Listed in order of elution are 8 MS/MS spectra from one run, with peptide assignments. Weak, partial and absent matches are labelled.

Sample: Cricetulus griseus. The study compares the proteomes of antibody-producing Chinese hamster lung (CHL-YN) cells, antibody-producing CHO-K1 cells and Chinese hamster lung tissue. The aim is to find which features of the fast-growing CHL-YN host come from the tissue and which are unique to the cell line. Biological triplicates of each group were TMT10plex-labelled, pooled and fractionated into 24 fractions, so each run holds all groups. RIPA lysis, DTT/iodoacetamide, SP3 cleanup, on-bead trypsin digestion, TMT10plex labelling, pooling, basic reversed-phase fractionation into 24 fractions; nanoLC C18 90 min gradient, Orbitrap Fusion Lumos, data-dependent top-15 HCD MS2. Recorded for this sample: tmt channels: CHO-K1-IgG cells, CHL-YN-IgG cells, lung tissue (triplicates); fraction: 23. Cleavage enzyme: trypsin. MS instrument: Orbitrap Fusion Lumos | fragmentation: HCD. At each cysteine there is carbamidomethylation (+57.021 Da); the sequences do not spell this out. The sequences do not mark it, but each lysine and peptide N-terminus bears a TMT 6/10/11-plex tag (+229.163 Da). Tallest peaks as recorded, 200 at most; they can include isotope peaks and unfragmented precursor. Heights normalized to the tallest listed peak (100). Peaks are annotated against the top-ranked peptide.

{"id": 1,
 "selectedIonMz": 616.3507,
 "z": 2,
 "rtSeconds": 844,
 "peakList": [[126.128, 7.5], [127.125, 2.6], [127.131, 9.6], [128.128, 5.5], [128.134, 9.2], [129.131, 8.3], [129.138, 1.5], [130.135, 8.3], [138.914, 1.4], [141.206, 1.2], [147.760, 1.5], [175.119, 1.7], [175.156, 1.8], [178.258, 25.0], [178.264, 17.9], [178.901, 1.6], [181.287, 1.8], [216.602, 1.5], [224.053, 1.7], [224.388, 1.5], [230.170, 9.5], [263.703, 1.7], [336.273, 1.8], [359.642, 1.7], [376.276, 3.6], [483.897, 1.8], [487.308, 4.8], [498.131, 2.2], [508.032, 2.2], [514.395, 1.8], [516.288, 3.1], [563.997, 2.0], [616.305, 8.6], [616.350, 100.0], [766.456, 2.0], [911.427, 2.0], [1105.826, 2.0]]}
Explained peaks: -
Leading candidate: not identified
Neutral mass: 1230.687 Da

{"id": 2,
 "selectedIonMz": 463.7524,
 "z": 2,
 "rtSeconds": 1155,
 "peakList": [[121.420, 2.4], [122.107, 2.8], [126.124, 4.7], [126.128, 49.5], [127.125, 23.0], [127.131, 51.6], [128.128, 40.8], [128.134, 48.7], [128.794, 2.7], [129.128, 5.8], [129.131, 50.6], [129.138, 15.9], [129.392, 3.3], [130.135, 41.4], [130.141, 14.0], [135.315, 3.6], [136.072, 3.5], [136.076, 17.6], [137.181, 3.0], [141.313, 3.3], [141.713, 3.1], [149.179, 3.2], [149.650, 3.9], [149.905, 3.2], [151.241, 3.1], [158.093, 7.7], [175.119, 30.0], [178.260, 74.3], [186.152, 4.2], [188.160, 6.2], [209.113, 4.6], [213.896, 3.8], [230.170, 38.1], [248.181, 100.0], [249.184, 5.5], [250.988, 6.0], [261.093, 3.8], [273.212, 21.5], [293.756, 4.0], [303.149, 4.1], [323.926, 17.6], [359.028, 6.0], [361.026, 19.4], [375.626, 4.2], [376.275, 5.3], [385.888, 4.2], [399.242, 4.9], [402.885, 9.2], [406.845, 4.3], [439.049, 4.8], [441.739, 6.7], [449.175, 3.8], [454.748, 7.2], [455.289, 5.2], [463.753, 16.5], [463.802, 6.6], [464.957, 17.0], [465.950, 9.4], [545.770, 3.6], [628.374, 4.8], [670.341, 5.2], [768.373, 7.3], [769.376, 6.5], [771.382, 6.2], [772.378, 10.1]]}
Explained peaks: -
Leading candidate: no peptide assigned
Neutral mass: 925.490 Da

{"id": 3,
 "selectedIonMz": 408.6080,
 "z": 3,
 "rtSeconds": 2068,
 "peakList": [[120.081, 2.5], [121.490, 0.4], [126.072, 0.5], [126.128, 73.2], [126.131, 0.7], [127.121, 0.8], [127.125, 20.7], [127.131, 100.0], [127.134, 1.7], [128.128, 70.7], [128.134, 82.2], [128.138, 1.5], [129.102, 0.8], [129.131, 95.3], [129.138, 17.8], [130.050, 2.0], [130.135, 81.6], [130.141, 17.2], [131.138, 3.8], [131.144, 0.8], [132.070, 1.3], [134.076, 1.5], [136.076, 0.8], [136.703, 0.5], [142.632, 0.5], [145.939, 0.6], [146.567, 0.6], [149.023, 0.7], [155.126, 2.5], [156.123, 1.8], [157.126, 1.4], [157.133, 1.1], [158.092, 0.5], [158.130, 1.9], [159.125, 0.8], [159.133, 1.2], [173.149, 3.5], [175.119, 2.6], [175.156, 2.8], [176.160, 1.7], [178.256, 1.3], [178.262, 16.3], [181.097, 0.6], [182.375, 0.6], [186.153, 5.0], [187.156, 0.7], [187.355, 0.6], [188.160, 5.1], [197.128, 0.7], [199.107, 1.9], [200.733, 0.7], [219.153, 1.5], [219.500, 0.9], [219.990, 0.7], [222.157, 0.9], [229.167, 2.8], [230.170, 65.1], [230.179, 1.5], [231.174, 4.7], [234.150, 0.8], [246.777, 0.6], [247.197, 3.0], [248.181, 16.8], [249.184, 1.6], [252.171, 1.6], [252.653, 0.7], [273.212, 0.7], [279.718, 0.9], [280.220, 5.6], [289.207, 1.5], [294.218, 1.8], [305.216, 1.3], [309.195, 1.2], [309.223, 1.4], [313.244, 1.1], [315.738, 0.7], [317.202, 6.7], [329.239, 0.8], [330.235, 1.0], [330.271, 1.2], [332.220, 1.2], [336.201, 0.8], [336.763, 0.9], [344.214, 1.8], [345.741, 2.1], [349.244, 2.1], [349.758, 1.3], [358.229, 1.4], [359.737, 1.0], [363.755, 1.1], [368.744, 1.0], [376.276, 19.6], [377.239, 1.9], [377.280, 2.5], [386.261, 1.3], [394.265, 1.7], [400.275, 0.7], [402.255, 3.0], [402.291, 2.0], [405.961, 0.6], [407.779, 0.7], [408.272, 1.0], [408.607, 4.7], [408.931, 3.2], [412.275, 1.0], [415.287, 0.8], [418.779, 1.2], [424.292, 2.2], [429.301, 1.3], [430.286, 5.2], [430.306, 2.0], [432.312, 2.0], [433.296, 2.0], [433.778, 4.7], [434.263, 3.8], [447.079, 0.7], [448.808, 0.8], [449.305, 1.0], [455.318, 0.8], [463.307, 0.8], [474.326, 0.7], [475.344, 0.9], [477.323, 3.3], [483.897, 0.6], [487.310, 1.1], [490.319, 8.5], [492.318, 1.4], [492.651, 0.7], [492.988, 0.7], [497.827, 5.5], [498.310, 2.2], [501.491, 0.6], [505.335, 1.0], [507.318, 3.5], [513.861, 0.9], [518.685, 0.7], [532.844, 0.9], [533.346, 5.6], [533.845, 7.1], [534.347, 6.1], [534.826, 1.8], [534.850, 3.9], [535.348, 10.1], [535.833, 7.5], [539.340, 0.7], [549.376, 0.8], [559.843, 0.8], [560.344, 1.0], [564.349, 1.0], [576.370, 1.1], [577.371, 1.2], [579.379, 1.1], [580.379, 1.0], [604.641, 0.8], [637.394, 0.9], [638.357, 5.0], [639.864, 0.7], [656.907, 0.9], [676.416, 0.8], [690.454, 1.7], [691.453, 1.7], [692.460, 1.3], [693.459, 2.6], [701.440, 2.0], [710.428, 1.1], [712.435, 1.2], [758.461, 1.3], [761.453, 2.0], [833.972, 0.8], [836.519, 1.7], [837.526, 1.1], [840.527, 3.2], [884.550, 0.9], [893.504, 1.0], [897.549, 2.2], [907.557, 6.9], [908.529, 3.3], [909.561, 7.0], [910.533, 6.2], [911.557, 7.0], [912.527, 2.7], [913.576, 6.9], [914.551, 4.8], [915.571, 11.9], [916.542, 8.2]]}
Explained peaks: -
Leading candidate: unidentified
Neutral mass: 1222.802 Da

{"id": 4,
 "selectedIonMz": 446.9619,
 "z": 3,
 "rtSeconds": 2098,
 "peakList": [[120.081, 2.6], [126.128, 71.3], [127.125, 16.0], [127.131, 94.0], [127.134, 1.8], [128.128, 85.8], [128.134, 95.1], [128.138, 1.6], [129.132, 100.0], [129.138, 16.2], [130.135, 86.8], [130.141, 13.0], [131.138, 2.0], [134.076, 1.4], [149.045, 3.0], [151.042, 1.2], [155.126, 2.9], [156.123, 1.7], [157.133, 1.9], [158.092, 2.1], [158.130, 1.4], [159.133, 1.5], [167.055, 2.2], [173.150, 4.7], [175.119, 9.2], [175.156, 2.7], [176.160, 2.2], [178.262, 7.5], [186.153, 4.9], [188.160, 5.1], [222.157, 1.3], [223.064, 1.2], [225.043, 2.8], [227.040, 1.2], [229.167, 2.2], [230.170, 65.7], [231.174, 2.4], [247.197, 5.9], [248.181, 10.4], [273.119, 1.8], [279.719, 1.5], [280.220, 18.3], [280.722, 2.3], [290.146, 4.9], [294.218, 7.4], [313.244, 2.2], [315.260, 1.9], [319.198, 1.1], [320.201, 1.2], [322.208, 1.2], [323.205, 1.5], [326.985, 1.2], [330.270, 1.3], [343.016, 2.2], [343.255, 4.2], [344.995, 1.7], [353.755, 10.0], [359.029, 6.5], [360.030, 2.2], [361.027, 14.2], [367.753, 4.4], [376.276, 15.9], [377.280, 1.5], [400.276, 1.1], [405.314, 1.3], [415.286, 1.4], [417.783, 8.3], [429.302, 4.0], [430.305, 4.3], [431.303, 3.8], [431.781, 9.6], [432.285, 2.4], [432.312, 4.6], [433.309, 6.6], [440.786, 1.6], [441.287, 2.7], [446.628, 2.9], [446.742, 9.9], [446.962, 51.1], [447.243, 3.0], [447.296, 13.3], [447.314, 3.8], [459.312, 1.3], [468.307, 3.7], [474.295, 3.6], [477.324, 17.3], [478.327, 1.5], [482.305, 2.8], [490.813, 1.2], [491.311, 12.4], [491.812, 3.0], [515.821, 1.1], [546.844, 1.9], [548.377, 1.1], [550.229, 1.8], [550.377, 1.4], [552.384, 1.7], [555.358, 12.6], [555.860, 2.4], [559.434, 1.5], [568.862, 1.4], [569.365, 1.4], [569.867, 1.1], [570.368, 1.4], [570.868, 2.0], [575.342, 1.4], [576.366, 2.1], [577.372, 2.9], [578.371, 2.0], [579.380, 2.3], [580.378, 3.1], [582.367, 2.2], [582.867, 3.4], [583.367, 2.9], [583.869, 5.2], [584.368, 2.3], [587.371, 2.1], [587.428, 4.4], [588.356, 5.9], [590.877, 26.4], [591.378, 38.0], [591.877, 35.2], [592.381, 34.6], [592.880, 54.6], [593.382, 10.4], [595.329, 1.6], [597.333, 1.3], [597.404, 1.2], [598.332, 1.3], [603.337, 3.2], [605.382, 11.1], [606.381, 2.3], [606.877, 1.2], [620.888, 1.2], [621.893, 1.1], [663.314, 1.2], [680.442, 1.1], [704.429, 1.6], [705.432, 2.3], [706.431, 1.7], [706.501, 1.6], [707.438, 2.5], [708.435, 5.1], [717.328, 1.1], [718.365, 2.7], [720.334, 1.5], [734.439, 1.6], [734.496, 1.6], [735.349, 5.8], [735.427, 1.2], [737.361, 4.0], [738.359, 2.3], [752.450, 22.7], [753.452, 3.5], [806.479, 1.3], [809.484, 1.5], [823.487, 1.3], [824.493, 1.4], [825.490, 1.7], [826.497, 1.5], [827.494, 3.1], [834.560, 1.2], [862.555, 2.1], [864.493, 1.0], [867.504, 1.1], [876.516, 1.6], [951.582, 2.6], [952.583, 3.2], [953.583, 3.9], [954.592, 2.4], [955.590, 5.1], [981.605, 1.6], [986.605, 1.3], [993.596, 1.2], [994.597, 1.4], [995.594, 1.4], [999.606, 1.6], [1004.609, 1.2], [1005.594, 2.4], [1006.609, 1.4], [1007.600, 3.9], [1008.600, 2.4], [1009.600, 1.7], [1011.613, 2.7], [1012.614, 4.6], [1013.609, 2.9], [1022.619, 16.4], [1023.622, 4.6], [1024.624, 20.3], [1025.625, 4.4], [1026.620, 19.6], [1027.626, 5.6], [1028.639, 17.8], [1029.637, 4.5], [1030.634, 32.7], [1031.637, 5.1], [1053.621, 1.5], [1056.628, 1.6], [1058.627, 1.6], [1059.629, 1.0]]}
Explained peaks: -
Leading candidate: no confident match
Neutral mass: 1337.864 Da

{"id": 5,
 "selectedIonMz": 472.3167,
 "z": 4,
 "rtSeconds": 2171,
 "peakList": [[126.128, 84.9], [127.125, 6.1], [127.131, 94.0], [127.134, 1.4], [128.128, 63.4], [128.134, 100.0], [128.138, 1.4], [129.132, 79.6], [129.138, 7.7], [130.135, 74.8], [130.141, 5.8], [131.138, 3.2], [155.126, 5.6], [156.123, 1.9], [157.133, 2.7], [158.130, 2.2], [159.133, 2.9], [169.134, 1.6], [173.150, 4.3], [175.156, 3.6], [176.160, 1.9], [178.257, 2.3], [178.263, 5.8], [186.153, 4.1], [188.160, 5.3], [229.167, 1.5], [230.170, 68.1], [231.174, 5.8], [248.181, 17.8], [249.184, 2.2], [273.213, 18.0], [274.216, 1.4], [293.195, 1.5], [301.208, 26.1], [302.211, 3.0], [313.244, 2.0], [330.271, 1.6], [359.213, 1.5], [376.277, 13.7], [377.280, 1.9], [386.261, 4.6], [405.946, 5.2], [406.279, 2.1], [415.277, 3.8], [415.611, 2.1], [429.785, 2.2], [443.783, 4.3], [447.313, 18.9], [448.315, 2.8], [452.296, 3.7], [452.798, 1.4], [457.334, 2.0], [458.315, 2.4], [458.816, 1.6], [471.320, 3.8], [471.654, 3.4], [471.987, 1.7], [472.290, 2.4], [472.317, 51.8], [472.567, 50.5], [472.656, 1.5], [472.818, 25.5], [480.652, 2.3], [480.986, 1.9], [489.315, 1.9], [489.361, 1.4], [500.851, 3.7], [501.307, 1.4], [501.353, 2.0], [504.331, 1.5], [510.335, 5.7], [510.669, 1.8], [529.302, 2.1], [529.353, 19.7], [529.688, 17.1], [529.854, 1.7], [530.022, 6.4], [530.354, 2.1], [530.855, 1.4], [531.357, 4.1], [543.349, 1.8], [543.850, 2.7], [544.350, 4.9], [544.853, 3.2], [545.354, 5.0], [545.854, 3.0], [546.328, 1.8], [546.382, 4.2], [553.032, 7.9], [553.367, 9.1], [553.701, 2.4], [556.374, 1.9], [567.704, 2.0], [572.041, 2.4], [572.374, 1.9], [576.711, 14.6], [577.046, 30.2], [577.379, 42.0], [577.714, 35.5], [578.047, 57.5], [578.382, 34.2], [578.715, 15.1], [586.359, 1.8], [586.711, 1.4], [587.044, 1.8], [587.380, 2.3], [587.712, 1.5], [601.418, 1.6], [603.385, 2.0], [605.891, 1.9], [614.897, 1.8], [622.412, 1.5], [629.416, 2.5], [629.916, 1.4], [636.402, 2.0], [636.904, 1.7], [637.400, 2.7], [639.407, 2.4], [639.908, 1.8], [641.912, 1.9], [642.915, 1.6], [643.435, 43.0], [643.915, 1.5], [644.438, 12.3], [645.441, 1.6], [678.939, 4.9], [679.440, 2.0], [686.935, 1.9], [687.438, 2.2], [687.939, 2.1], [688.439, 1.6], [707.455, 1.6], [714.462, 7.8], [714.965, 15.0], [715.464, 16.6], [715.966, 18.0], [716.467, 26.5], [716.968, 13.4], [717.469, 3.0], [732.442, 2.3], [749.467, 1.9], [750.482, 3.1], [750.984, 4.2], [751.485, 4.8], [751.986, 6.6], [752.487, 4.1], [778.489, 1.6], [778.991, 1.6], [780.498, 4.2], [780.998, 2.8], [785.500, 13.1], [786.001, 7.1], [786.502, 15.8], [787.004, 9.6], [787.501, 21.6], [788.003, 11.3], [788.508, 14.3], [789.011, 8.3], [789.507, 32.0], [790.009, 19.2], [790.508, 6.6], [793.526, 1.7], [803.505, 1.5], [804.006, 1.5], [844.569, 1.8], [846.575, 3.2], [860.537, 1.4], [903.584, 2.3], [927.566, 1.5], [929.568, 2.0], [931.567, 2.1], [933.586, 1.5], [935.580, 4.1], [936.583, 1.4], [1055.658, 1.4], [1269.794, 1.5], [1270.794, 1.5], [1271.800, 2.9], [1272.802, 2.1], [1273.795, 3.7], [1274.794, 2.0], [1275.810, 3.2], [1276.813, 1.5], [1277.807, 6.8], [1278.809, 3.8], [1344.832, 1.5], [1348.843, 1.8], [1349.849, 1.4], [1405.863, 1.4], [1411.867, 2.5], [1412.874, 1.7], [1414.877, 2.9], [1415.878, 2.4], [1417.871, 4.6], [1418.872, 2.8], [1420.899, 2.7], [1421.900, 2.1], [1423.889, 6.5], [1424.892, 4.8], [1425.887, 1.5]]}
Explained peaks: 376.277 -> y1+ +K, 447.313 -> y2+ +A, 546.382 -> y3+ +V, 643.435 -> y4+ +P, 500.851 -> y5++ +K, 793.526 -> y8++ +PMK, 529.353 -> y8+++, 301.208 -> b1+ +A, 529.302 -> b3+ +PM, 443.783 -> b4++ +K, 622.412 -> b5++ +K, 415.277 -> b5+++, 480.652 -> b7+++ +PV, 504.331 -> b8+++ +A, 273.213 -> a1+, 501.307 -> a3+, 472.317 -> precursor++++, 629.416 -> precursor+++, 586.359 -> PMK internal, 230.170 -> whole tag, 126.128 -> reporter ion, 127.125 -> reporter ion, 127.131 -> reporter ion, 127.134 -> reporter ion, 128.128 -> reporter ion, 128.134 -> reporter ion, 128.138 -> reporter ion, 129.132 -> reporter ion, 129.138 -> reporter ion, 130.135 -> reporter ion, 130.141 -> reporter ion, 131.138 -> reporter ion, 231.174 -> whole tag iso1, 274.216 -> a1+ iso1, 302.211 -> b1+ iso1, 377.280 -> y1+ iso1, 415.611 -> b5+++ iso1, 448.315 -> y2+ iso1, 472.567 -> precursor++++ iso1, 472.818 -> precursor++++ iso2, 480.986 -> b7+++ iso1, 501.353 -> y5++ iso1, 529.688 -> y8+++ iso1, 530.022 -> y8+++ iso2, 530.354 -> y8+++ iso3, 644.438 -> y4+ iso1, 645.441 -> y4+ iso2
Leading candidate: APMKKPVAK
Assignment confidence: 0.95
Close rivals: nothing close
Calculated monoisotopic mass: 1885.2358 Da
Precursor mass error: +1.0 ppm
Neutral mass: 1885.238 Da

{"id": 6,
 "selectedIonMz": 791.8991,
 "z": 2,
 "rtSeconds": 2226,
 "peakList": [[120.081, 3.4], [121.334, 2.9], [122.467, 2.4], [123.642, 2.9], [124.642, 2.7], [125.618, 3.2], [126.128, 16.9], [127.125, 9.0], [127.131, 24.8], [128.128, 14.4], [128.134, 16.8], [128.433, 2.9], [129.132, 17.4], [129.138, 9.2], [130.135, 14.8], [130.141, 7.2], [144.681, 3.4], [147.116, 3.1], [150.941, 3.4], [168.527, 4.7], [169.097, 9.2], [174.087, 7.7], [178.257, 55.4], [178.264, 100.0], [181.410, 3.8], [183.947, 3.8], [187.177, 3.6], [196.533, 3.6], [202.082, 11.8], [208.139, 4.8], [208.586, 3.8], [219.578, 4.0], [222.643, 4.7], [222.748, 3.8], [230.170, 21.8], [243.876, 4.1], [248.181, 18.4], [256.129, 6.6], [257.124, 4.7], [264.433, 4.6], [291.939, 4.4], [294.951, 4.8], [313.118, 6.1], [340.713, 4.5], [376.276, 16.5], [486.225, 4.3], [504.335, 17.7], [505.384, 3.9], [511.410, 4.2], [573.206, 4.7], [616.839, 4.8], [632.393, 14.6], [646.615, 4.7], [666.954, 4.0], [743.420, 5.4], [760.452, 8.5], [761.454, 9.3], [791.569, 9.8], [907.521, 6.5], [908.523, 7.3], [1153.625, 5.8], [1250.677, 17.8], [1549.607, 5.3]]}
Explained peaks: -
Leading candidate: no reliable match
Neutral mass: 1581.784 Da

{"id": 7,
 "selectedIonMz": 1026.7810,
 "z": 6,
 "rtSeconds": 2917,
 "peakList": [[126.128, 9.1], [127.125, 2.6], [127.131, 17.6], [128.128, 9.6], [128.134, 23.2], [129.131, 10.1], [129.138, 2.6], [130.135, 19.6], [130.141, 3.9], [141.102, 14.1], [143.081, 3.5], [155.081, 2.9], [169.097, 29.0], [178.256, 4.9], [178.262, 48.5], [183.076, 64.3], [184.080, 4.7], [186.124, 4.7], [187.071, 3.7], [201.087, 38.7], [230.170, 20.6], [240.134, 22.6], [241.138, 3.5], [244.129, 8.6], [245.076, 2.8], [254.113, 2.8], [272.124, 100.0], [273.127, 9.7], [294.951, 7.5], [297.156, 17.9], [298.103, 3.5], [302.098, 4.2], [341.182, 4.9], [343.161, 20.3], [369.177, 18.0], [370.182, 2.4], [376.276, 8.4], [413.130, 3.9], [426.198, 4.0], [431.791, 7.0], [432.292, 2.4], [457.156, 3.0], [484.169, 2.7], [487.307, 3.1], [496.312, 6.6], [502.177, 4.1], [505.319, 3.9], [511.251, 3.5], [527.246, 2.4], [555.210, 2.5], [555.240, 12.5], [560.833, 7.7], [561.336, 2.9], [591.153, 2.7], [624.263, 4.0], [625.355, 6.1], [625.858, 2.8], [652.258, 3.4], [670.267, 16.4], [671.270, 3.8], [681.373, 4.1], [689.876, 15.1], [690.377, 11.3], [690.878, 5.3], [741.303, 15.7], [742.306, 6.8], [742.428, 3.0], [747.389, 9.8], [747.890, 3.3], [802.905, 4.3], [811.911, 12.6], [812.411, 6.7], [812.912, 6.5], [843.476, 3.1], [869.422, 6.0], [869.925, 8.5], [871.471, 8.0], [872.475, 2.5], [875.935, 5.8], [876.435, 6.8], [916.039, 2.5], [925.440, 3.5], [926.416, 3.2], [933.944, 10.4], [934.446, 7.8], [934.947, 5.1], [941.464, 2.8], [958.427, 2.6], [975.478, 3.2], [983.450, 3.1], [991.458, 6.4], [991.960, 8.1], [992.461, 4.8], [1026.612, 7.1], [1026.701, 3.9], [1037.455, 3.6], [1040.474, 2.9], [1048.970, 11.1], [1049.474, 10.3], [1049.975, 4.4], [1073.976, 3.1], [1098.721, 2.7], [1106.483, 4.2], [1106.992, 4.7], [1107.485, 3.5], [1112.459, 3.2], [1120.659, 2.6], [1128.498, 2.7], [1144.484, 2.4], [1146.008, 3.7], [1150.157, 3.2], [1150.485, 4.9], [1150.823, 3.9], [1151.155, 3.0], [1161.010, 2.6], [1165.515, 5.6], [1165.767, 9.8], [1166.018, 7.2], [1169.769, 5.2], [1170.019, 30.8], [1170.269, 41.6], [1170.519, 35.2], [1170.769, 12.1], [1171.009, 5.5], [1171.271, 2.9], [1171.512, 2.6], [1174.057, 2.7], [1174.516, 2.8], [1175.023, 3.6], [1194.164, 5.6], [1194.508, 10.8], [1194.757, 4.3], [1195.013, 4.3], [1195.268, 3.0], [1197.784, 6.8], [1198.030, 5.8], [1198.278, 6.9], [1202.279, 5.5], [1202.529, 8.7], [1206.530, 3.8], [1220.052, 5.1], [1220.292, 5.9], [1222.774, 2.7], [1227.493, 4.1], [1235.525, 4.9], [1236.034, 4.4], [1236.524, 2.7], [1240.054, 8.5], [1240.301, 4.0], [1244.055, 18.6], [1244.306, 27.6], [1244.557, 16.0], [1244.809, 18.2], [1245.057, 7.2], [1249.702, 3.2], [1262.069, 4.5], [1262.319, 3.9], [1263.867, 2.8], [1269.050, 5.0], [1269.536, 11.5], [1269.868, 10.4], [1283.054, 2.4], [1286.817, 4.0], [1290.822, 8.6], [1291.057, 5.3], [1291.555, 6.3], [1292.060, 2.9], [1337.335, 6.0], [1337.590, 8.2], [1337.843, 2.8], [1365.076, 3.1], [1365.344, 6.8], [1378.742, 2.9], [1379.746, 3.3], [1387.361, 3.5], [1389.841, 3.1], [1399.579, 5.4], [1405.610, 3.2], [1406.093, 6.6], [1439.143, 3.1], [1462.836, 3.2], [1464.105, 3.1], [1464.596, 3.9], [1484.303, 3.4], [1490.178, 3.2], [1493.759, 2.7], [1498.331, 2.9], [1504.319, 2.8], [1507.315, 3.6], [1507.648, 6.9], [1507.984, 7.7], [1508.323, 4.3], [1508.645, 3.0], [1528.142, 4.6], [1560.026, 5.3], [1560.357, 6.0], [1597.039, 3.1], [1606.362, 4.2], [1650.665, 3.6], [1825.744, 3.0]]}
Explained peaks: -
Leading candidate: unknown
Neutral mass: 6154.642 Da

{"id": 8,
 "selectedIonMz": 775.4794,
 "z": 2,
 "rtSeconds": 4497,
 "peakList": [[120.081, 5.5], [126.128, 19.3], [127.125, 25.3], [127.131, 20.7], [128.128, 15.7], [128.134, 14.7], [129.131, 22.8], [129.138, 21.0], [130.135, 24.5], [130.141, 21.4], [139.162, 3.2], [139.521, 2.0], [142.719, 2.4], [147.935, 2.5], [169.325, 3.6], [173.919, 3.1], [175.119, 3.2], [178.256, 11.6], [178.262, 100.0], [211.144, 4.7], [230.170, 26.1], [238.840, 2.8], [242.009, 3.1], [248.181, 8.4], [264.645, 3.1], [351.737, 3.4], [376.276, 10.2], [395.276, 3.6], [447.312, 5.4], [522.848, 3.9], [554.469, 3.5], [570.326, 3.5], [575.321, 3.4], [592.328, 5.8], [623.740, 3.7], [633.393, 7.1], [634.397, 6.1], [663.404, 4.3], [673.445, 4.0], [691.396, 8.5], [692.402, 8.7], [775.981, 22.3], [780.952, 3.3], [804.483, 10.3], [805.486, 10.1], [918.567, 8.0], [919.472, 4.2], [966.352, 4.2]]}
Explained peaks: 376.276 -> y1+ +K, 447.312 -> y2+ +A, 633.393 -> y3+ +W, 592.328 -> b4+, 691.396 -> b5+ +V, 804.483 -> b6+ +L, 663.404 -> a5+, 120.081 -> imm F, 230.170 -> whole tag, 126.128 -> reporter ion, 127.125 -> reporter ion, 127.131 -> reporter ion, 128.128 -> reporter ion, 128.134 -> reporter ion, 129.131 -> reporter ion, 129.138 -> reporter ion, 130.135 -> reporter ion, 130.141 -> reporter ion, 634.397 -> y3+ iso1, 805.486 -> b6+ iso1
Leading candidate: GTFGVLLWAK
Assignment confidence: 0.90
Close rivals: nothing close
Calculated monoisotopic mass: 1548.9434 Da
Precursor mass error: +0.6 ppm
Neutral mass: 1548.944 Da